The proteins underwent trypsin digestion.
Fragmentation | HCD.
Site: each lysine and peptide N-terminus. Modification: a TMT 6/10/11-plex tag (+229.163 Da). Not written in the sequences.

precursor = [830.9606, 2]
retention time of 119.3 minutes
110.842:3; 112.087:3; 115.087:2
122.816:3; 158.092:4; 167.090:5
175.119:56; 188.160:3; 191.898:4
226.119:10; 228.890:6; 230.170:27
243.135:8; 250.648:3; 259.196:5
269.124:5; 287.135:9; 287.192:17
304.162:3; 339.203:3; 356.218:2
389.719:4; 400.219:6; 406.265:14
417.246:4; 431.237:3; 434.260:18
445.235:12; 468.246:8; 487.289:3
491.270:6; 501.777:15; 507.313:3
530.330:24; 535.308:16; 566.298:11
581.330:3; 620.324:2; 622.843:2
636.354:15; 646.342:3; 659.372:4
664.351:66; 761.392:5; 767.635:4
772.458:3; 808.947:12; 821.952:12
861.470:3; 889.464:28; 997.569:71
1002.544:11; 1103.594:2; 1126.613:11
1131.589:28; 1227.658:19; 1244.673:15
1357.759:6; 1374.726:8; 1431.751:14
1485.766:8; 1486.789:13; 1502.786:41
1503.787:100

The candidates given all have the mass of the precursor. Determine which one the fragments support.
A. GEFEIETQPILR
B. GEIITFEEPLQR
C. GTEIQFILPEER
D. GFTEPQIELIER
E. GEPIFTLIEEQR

D fits best.

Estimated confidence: confident, 99%
Interpreted peaks: y8 (997.569) | b4 (664.351) | y1 (175.119) | b8 (1131.589) | b6 (889.464) | intact tag (230.170) | y4 (530.330) | y10 (1227.658) | b2 (434.260) | b1 (287.192) | b3 (535.308) | b9 (1244.673) | a4 (636.354) | a2 (406.265) | b11 (1486.789) | precursor-H2O++ (821.952) | y9 (1126.613) | b7 (1002.544) | PQ internal (226.119) | y2-NH3 (287.135) | IE internal (243.135) | y11 (1374.726) | EPQI internal (468.246) | b10 (1357.759) | y3-NH3 (400.219) | a1 (259.196) | y5 (659.372) | y1-NH3 (158.092) | y3 (417.246) | y6 (772.458) | y2 (304.162) | PQI internal (339.203) | PQIEL internal (581.330) | a3 (507.313) | a6 (861.470) | b4-H2O (646.342) | imm(R-NH3) (112.087) | a8 (1103.594) | IEL internal (356.218)